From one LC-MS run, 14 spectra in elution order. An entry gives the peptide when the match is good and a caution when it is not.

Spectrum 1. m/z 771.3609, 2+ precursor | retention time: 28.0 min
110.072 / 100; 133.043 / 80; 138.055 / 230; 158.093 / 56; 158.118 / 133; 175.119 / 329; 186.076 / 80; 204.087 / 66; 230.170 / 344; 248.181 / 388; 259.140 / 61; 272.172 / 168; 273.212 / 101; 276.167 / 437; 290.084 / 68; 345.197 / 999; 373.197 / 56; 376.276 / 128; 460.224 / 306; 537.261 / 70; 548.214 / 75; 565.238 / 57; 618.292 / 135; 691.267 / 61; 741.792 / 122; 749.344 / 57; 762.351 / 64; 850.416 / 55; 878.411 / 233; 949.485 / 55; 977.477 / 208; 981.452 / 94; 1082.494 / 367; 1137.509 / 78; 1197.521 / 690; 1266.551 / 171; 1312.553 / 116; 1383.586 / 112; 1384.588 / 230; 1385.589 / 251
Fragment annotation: 175.119 y1, 276.167 y2, 565.238 y4, 981.452 y8, 1082.494 y9, 1197.521 y10, 345.197 b1, 460.224 b2, 618.292 b4, 878.411 b6, 977.477 b7, 1137.509 b8, 1266.551 b9, 158.093 y1-NH3, 259.140 y2-NH3, 548.214 y4-NH3, 850.416 a6, 949.485 a7, 762.351 parent-H2O^2, 133.043 immonium C(cam), 230.170 cleaved tag
Suggested sequence: [TMT6plex]-N[Deamidated]DTGPYVC[Carbamidomethyl]ETR
Probability correct: 99%
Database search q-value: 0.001

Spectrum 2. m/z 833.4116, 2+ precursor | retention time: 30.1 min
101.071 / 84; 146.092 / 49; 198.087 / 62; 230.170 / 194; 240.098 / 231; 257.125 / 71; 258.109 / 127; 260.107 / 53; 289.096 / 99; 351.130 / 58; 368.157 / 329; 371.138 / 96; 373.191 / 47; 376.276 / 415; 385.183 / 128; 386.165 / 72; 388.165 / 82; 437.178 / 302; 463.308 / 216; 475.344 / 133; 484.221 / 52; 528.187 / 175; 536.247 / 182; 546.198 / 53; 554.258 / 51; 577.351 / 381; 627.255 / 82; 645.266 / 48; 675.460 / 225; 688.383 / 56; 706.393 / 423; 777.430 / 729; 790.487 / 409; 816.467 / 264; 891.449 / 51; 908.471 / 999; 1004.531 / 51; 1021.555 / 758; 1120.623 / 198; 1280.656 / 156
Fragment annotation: 376.276 y1, 463.308 y2, 577.351 y3, 706.393 y4, 777.430 y5, 908.471 y6, 1021.555 y7, 1120.623 y8, 1280.656 y9, 258.109 b2, 386.165 b3, 546.198 b4, 645.266 b5, 688.383 y4-H2O, 891.449 y6-NH3, 1004.531 y7-NH3, 240.098 b2-H2O, 368.157 b3-H2O, 528.187 b4-H2O, 627.255 b5-H2O, 257.125 int QQ, 260.107 int C[Carbamidomethyl]V, 289.096 int QC[Carbamidomethyl], 373.191 int C[Carbamidomethyl]VI, 388.165 int QC[Carbamidomethyl]V, 101.071 immonium Q, 230.170 cleaved tag
Suggested sequence: EQQC[Carbamidomethyl]VIMAENSK[TMT6plex]
Probability correct: 99%
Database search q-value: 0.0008
Protein's organism: Mus musculus

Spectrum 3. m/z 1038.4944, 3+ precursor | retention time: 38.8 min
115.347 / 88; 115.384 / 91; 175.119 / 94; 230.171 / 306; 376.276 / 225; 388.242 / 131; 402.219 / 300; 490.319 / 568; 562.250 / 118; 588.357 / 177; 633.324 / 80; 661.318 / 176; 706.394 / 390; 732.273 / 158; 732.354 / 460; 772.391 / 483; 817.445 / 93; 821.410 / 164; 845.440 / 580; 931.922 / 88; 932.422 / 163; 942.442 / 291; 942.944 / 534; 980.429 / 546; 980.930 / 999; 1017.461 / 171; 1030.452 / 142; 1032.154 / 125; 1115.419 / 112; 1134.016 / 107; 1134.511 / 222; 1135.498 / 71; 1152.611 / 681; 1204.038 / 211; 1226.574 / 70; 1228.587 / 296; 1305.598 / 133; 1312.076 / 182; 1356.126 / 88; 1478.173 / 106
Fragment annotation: 376.276 y1, 490.319 y2, 706.394 y4, 1152.611 y8, 942.442 y15^2, 1134.016 y19^2, 402.219 b2, 562.250 b3, 661.318 b4, 732.354 b5, 845.440 b6, 1228.587 b10, 980.429 b17^2, 633.324 a4, 817.445 a6, 1032.154 parent-NH3^3, 230.171 cleaved tag, 942.944 y15^2+i, 980.930 b17^2+i, 1134.511 y19^2+i
Suggested sequence: [TMT6plex]-GDC[Carbamidomethyl]VALPNGDGGEC[Carbamidomethyl]RGN[Deamidated]AFLDTDNK[TMT6plex] as its M+2 isotope
Probability correct: 90%
Protein's organism: Mus musculus

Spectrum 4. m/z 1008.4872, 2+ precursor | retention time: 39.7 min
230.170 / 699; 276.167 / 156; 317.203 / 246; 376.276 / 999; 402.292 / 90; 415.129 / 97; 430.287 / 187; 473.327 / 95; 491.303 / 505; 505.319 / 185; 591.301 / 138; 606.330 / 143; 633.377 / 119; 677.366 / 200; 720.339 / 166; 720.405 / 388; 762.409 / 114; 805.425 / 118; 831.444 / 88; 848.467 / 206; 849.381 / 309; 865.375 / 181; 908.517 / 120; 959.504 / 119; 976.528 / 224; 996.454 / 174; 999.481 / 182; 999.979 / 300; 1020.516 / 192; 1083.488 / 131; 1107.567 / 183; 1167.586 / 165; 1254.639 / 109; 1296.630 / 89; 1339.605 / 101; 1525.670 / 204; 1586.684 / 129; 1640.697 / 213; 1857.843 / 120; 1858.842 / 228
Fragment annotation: 376.276 y1, 505.319 y2, 633.377 y3, 720.405 y4, 848.467 y5, 976.528 y6, 1107.567 y7, 1254.639 y8, 1640.697 b11, 831.444 y5-NH3, 959.504 y6-NH3, 999.481 parent-H2O^2, 230.170 cleaved tag, 999.979 parent-H2O^2+i
Suggested sequence: [TMT6plex]-EENC[Carbamidomethyl]FMQQSQEK[TMT6plex]
Probability correct: 99%
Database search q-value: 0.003
Protein's organism: Mus musculus

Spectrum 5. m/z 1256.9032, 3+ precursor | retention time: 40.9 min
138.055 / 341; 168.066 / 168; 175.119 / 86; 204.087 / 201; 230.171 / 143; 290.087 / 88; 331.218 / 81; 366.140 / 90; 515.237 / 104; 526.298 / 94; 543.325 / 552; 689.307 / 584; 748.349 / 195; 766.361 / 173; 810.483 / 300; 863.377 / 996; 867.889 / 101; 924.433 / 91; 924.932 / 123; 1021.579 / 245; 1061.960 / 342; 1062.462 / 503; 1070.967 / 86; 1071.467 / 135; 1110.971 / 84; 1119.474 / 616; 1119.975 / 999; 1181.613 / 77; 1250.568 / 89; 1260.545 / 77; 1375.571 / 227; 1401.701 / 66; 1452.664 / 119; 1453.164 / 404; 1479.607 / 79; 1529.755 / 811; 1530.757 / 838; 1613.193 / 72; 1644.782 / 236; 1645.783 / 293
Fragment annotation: 175.119 y1, 543.325 y5, 810.483 y8, 1021.579 y10, 1181.613 y11, 1401.701 y13, 1529.755 y15, 1644.782 y16, 1452.664 y27^2, 331.218 b1, 748.349 b4, 863.377 b5, 689.307 b9^2, 867.889 b13^2, 924.433 b14^2, 1061.960 b16^2, 1119.474 b17^2, 526.298 y5-NH3, 1110.971 b17-NH3^2, 1250.568 parent-NH3^3, 515.237 int N[Deamidated]GRW, 230.171 cleaved tag, 924.932 b14^2+i, 1062.462 b16^2+i, 1119.975 b17^2+i, 1453.164 y27^2+i, 1530.757 y15+i, 1645.783 y16+i
Suggested sequence: [TMT6plex]-TC[Carbamidomethyl]QEN[Deamidated]GRWDGQTAIC[Carbamidomethyl]DDGAGYC[Carbamidomethyl]PNPGIPIGTR as its M+2 isotope
Probability correct: 90%

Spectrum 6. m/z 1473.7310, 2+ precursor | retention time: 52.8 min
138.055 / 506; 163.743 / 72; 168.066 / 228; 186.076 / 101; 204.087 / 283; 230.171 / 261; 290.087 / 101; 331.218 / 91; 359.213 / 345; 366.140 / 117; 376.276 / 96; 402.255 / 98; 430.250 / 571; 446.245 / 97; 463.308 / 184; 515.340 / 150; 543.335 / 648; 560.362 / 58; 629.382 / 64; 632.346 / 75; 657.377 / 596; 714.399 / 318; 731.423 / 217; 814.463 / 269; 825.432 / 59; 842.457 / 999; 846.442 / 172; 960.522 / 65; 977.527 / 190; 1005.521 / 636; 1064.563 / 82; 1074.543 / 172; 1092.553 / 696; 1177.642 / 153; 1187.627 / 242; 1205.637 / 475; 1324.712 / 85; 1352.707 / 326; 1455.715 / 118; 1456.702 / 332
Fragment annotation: 376.276 y1, 463.308 y2, 331.218 b1, 446.245 b2, 632.346 b4, 846.442 b6, 230.171 cleaved tag
Suggested sequence: [TMT6plex]-TDSVVDLFSYSVQGSGETTYDSK[TMT6plex] as its M+3 isotope
Probability correct: 65%
Next best: [TMT6plex]-TDSVVDLFSYSVQ[Deamidated]GSGETTYDSK[TMT6plex] as its M+2 isotope, probability 25%
Either deamidation, or the instrument picked a heavier isotope.
Protein's organism: Mus musculus

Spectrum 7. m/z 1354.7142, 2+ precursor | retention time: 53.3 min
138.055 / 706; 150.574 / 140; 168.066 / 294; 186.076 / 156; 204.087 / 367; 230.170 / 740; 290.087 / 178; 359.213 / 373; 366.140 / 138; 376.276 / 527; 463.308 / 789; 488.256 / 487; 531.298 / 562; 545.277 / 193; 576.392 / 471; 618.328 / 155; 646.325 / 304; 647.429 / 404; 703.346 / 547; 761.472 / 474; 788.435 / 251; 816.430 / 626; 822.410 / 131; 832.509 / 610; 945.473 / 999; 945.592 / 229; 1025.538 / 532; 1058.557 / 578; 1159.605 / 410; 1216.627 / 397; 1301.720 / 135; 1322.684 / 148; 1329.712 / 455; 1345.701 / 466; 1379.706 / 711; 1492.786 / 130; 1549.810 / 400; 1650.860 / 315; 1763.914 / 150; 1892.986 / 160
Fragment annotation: none
Suggested sequence: unassigned

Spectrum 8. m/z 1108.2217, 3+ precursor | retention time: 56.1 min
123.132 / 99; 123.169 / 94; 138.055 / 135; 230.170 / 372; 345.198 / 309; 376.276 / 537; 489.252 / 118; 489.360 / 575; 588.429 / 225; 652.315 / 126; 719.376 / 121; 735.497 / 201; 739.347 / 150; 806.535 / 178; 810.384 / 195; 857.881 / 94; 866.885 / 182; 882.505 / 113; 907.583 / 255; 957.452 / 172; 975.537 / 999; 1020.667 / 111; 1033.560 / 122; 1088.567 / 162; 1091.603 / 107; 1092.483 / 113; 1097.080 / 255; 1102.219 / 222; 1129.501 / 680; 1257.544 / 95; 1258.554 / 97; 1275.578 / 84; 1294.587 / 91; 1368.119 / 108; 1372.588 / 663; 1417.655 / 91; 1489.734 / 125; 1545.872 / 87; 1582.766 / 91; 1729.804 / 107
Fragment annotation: 376.276 y1, 489.360 y2, 588.429 y3, 735.497 y4, 806.535 y5, 907.583 y6, 1020.667 y7, 882.505 y13^2, 975.537 y15^2, 1097.080 y17^2, 345.198 b1, 489.252 b3, 652.315 b4, 739.347 b5, 810.384 b6, 957.452 b7, 1129.501 b9, 1372.588 b11, 857.881 b14^2, 1258.554 b21^2, 1088.567 y17-NH3^2, 1102.219 parent-NH3^3, 230.170 cleaved tag
Suggested sequence: [TMT6plex]-DGSYSAFGDQN[Deamidated]GEREGNTWLTAFVLK[TMT6plex] as its M+1 isotope
Probability correct: 90%

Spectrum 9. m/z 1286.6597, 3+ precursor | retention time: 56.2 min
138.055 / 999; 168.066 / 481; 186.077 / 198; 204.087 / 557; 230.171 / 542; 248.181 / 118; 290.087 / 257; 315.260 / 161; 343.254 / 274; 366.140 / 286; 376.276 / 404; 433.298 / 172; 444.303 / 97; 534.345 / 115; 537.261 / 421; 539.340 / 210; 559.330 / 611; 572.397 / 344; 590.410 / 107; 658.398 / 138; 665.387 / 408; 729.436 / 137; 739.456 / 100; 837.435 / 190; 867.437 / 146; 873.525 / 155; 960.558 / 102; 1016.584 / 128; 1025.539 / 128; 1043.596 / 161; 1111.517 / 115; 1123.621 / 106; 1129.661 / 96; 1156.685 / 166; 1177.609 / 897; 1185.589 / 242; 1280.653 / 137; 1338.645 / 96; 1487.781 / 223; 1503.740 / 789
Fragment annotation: 376.276 y1, 433.298 y2, 534.345 y3, 665.387 y4, 837.435 y6, 1503.740 y12, 1185.589 y19^2, 343.254 b1, 444.303 b2, 559.330 b3, 658.398 b4, 1016.584 b8, 1129.661 b9, 1487.781 b13, 1177.609 b20^2, 315.260 a1, 1280.653 parent-NH3^3, 230.171 cleaved tag
Suggested sequence: [TMT6plex]-ITDVTSGLLGGEDGRVYIYN[Deamidated]GMYTTLGDMTGK[TMT6plex] as its M+1 isotope
Probability correct: 90%
Protein's organism: Mus musculus

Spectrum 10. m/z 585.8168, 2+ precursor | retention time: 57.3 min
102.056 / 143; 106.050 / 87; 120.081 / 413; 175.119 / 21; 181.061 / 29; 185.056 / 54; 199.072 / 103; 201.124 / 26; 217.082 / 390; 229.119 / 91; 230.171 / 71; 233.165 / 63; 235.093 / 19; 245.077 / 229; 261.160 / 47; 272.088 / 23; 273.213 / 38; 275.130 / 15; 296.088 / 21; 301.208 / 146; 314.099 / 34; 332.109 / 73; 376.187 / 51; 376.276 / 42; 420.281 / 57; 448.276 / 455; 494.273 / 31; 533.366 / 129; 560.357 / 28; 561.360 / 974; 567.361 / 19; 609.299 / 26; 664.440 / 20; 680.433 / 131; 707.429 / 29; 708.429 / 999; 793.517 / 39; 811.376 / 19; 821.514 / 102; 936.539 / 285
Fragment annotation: 106.050 y1, 235.093 y2, 301.208 b1, 448.276 b2, 561.360 b3, 708.429 b4, 821.514 b5, 936.539 b6, 217.082 y2-H2O, 332.109 y3-H2O, 273.213 a1, 420.281 a2, 533.366 a3, 680.433 a4, 793.517 a5, 201.124 int ID-CO, 229.119 int ID, 233.165 int FI-CO, 245.077 int DE, 261.160 int FI, 376.187 int FID, 102.056 immonium E, 120.081 immonium F, 230.171 cleaved tag
Suggested sequence: [TMT6plex]-AFIFIDES
Probability correct: 99%
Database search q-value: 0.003

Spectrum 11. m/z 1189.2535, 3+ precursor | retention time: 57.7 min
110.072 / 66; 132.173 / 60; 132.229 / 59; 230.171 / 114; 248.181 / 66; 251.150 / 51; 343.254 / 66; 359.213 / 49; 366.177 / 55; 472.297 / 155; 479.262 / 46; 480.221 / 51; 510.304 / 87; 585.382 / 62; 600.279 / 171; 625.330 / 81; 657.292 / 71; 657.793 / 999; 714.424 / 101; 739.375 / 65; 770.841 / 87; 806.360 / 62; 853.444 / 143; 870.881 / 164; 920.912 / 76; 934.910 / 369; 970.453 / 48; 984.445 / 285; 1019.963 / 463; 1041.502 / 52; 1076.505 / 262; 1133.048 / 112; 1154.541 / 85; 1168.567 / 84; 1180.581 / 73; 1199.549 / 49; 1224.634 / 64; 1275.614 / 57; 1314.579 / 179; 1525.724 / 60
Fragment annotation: 853.444 y15^2, 359.213 b1, 110.072 immonium H, 230.171 cleaved tag
Suggested sequence: [TMT6plex]-EEGEK[TMT6plex]PDFC[Carbamidomethyl]NGHSPAVTVTFVC[Carbamidomethyl]PSERR as its M+2 isotope
Probability correct: 30%
Next best: [TMT6plex]-EEGEK[TMT6plex]PDFC[Carbamidomethyl]N[Deamidated]GHSPAVTVTFVC[Carbamidomethyl]PSERR as its M+1 isotope, probability 30%
Either deamidation, or the instrument picked a heavier isotope.

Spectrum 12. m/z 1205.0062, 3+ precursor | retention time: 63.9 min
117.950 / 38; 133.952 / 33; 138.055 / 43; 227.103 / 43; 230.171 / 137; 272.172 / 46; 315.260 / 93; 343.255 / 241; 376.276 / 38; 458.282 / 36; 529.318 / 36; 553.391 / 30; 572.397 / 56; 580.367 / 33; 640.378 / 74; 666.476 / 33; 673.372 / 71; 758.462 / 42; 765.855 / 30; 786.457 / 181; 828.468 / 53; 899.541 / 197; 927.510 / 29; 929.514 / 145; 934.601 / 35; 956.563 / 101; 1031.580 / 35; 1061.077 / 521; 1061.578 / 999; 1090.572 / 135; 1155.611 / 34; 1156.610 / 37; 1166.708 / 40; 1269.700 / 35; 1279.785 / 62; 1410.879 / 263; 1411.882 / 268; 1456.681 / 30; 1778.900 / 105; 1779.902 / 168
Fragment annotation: 272.172 y2, 640.378 y6, 927.510 y9, 1090.572 y10, 230.171 cleaved tag
Suggested sequence: [TMT6plex]-GLTAFTNLM[Oxidation]IK[TMT6plex]LPIIC[Carbamidomethyl]FDYGMVPISAPR
Probability correct: 55%

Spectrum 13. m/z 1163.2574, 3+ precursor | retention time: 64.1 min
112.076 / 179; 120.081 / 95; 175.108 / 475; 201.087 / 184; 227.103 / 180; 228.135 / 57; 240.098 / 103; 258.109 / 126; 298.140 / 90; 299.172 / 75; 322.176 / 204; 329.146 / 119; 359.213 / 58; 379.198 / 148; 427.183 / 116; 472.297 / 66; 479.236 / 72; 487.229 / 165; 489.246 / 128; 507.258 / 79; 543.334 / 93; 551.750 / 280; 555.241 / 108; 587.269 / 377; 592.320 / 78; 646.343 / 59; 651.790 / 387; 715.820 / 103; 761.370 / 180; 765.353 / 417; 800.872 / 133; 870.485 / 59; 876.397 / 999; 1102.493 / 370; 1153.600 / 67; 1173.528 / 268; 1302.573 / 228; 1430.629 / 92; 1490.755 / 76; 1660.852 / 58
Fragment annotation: 1173.528 y10, 587.269 y10^2, 1302.573 y11, 651.790 y11^2, 1430.629 y12, 715.820 y12^2
Suggested sequence: [TMT6plex]-YYK[TMT6plex]QIQDMTPLSEQEM[Oxidation]NAHLAEESR as its M+2 isotope
Probability correct: 35%

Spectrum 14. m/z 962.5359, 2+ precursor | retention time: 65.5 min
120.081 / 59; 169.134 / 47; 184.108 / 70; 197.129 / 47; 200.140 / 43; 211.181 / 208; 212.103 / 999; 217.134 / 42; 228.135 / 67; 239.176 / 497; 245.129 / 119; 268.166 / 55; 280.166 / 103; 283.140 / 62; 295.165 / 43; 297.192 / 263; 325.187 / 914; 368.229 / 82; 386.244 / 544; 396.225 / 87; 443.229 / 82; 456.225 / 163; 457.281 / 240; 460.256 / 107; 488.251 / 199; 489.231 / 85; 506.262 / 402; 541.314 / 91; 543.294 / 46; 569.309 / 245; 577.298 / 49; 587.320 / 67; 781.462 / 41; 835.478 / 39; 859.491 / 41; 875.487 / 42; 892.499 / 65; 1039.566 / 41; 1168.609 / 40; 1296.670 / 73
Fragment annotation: 875.487 b7, 120.081 immonium F
Suggested sequence: [TMT6plex]-LGLSGM[Oxidation]AIADITLLSGF
Probability correct: 60%
Next best: [TMT6plex]-VSYINSRQFPTAGVR, probability 5%
More than one peptide fits the precursor and some of the fragments.

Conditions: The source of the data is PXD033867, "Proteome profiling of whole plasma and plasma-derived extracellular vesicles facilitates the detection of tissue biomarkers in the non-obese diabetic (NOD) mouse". Sample species: Mus musculus. Plasma from pre-diabetic NOD mice (a type 1 diabetes model) was profiled as whole depleted plasma and as plasma-derived extracellular vesicle fractions. The aim was to test whether parallel analysis increases proteome depth and helps find tissue-enriched proteins. Recorded for this sample: strain: NOD; fraction: HiRIEF fraction 02. The peptides result from digestion with trypsin. Instrument: Q Exactive HF, HCD.